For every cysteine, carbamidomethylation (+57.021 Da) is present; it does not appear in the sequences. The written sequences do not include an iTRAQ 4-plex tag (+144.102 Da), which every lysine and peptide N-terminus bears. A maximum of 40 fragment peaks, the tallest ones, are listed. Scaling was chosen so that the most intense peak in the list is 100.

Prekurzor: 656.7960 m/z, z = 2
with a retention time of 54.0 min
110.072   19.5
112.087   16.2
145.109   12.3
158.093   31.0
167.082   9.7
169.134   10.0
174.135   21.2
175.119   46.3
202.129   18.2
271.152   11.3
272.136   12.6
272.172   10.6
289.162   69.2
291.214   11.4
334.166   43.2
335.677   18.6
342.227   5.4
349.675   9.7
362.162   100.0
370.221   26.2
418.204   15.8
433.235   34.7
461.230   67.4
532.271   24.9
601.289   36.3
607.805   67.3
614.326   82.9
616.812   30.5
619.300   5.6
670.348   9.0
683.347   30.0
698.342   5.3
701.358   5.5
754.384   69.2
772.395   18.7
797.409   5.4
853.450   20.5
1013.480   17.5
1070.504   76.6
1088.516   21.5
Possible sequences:
- GCVAS[+79.9663]PVEGGR 99%
Modified residues: phosphorylation on S5 | Formula: C47[13C]3H86N16[15N]O20PS | Monoisotopic mass: 1311.5764 Da | Matched intensity: 75% | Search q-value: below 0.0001 | Source protein: Synaptopodin-2 (Synpo2, Q91YE8) | Taxon: Mus musculus | Precursor neutral mass: 1311.577 Da | Order taken from the database: P6-V7
Peak annotations:
362.162 → b(2)
614.326 → y(6)
289.162 → y(3)
754.384 → y(8)-H3PO4
461.230 → b(3)
607.805 → prec-H3PO4++
175.119 → y(1)
334.166 → a(2)
601.289 → b(5)-H3PO4
433.235 → a(3)
158.093 → y(1)-NH3
683.347 → y(7)-H3PO4
532.271 → b(4)
174.135 → a(1)
853.450 → y(9)-H3PO4
202.129 → b(1)
1013.480 → y(10)-H3PO4
112.087 → R-NH3 immonium
418.204 → y(4)
272.136 → y(3)-NH3
145.109 → whole tag
271.152 → y(3)-H2O
797.409 → b(7)-H3PO4
698.342 → b(6)-H3PO4

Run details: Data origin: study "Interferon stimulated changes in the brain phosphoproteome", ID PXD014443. Source species: Mus musculus. Recorded for this sample: material: primary astrocytes; extract: singly phosphorylated peptides; fraction: 2. Proteolysis: trypsin. Measurements were performed with Q Exactive as the instrument.